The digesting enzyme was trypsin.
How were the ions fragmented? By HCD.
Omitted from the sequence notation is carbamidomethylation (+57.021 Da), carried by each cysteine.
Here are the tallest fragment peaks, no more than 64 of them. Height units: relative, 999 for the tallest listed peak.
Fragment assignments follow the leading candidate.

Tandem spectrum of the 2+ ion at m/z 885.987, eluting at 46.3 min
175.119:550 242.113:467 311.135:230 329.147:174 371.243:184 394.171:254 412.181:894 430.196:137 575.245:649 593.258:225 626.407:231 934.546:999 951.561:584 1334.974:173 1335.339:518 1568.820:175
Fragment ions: y1 175.119, b3 242.113, b4-H2O 311.135, b4 329.147, y3 371.243, b5-H2O 412.181, b5 430.196, b6-H2O 575.245, b6 593.258, y5 626.407, y8-NH3 934.546, y8 951.561
Candidate: [+27.9949]-VGGSTYQVPVEVRPVR
Probability: 90%
Calculated mass: 1769.9424 Da; Cleavages seen: 8 of 15